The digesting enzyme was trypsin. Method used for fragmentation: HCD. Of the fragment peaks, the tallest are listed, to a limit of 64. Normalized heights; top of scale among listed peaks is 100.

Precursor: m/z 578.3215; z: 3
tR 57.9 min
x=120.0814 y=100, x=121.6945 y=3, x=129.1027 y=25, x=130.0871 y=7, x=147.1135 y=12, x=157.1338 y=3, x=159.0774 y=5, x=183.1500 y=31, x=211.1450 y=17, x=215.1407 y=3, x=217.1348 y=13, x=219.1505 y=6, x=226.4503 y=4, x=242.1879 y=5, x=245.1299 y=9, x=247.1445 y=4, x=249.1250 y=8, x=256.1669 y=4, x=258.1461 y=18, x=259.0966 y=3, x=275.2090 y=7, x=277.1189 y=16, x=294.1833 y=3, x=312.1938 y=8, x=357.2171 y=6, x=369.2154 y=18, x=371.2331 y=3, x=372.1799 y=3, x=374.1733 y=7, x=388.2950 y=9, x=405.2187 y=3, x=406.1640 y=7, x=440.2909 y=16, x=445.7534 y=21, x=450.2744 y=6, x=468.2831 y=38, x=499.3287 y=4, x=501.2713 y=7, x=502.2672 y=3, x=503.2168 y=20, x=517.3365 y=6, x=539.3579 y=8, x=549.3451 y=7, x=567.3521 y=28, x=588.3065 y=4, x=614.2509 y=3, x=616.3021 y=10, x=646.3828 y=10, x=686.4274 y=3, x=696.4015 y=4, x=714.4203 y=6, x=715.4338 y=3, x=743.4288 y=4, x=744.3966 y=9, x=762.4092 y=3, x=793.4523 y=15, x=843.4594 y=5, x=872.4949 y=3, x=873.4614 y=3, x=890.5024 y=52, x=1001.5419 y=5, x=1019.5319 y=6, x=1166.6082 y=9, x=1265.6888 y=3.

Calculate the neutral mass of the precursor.
The expression (m/z − 1.00728) × 3 evaluates to 1731.943 Da.

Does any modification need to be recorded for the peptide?
No, there is none to report.

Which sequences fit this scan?
PLTGVVFEPFEELKK
Conf.: confident, 99%

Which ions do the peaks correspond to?
120.0814 is imm(F), 129.1027 is y1-H2O, 130.0871 is y1-NH3, 147.1135 is y1, 159.0774 is int TG, 183.1500 is a2, 211.1450 is b2, 215.1407 is int LT, 217.1348 is int PF-CO, 219.1505 is int VF-CO, 242.1879 is int LK, 245.1299 is int PF, 247.1445 is int VF, 249.1250 is int FE-CO, 256.1669 is int GVV, 258.1461 is int TGV, 275.2090 is y2, 277.1189 is int FE, 294.1833 is b3-H2O, 312.1938 is b3, 357.2171 is int TGVV, 369.2154 is b4, 371.2331 is int ELK, 372.1799 is int EEL, 374.1733 is int FEP, 388.2950 is y3, 406.1640 is int FEE, 440.2909 is a5, 445.7534 is y7++, 450.2744 is b5-H2O, 468.2831 is b5, 499.3287 is y4-H2O, 501.2713 is y8-H2O++, 503.2168 is int EPFE, 517.3365 is y4, 539.3579 is a6, 549.3451 is b6-H2O, 567.3521 is b6, 616.3021 is int PFEEL, 646.3828 is y5, 686.4274 is a7, 714.4203 is b7, 744.3966 is int PFEELK, 793.4523 is y6, 843.4594 is b8, 872.4949 is y7-H2O, 890.5024 is y7, 1001.5419 is y8-H2O, 1166.6082 is y9, 1265.6888 is y10

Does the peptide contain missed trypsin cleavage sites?
missed=1; after K14.

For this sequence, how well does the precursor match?
A theoretical m/z of 578.3222 puts the error at -1.2 ppm.

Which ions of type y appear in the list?
y1, y2, y3, y4, y5, y6, y7, y9 and y10.

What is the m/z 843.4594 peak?
That peak, m/z 843.4594, is b8: the first 8 residues (PLTGVVFE), charge 1+.